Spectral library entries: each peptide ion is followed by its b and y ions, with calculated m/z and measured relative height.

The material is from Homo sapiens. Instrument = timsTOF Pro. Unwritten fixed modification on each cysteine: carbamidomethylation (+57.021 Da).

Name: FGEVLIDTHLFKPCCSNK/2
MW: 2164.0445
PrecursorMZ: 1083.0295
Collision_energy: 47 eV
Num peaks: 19
261.156 614 y_2
334.140 999 b_3
433.208 884 b_4
508.218 270 y_4
546.292 687 b_5
659.376 375 b_6
668.249 291 y_5
765.302 687 y_6
774.403 104 b_7
875.451 104 b_8
893.397 603 y_7
1012.510 406 b_9
1040.465 801 y_8
1125.594 510 b_10
1153.549 239 y_9
1272.662 759 b_11
1290.608 250 y_10
1391.656 385 y_11
1506.683 531 y_12

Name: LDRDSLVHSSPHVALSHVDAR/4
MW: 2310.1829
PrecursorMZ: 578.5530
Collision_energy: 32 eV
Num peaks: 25
246.156 319 y_2
342.675 237 y_6^2
361.183 443 y_3
385.219 288 b_3
434.735 979 y_8^2
460.251 731 y_4
468.749 999 b_8^2
500.246 608 b_4
555.781 536 b_10^2
587.278 649 b_5
597.310 587 y_5
601.325 628 y_11^2
604.307 752 b_11^2
672.836 659 b_12^2
684.342 608 y_6
688.357 443 y_13^2
700.362 968 b_6
722.371 443 b_13^2
797.426 227 y_7
799.431 814 b_7
868.464 422 y_8
936.490 103 b_8
967.532 608 y_9
1104.591 463 y_10
1288.676 422 y_12

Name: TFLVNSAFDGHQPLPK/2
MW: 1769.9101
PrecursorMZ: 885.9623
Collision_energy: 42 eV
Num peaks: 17
244.166 999 y_2
249.123 623 b_2
357.250 421 y_3
362.207 661 b_3
454.302 436 y_4
461.276 315 b_4
582.361 451 y_5
662.351 83 b_6
719.420 466 y_6
776.441 278 y_7
880.456 376 b_8
995.483 90 b_9
1038.537 443 y_9
1109.574 346 y_10
1189.564 173 b_11
1196.606 195 y_11
1310.649 203 y_12

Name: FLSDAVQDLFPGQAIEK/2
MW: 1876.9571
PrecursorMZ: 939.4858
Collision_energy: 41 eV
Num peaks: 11
460.277 860 y_4
534.256 749 b_5
633.324 833 b_6
645.357 999 y_6
742.409 583 y_7
761.383 180 b_7
876.410 652 b_8
889.478 666 y_8
1117.589 736 y_10
1233.615 402 b_11
1415.753 153 y_13

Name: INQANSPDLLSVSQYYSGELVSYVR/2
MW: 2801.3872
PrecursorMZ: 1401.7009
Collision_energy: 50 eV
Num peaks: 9
274.187 522 y_2
427.230 795 b_4
524.283 624 y_4
628.305 863 b_6
736.435 159 y_6
1009.531 261 y_9
1066.553 125 b_10
1339.685 363 b_13
1463.717 999 y_12

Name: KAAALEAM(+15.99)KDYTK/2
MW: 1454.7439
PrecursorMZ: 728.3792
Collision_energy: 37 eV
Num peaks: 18
271.176 374 b_3
342.214 560 b_4
411.224 455 y_3
455.298 910 b_5
526.251 211 y_4
584.340 366 b_6
654.346 317 y_5
655.377 276 b_7
801.381 292 y_6
802.413 187 b_8
872.418 349 y_7
1001.461 999 y_8
1045.535 479 b_10
1114.545 406 y_9
1185.582 227 y_10
1208.598 544 b_11
1309.646 195 b_12
1327.656 463 y_12

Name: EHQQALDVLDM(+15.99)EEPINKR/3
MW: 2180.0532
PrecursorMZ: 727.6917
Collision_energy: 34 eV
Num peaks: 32
267.109 599 b_2
303.214 243 y_2
314.200 330 y_5^2
378.722 756 y_6^2
395.167 521 b_3
417.257 182 y_3
461.225 999 b_8^2
516.761 252 y_8^2
523.226 678 b_4
530.341 652 y_4
574.274 878 y_9^2
575.280 660 b_10^2
594.263 582 b_5
627.394 878 y_5
630.816 721 y_10^2
707.347 321 b_6
737.864 408 y_12^2
756.436 321 y_6
794.406 530 y_13^2
822.374 191 b_7
829.925 504 y_14^2
885.479 530 y_7
893.954 374 y_15^2
921.442 382 b_8
957.983 930 y_16^2
1032.514 226 y_8
1034.526 495 b_9
1147.541 217 y_9
1149.553 556 b_10
1260.625 339 y_10
1474.721 217 y_12
1554.674 130 b_13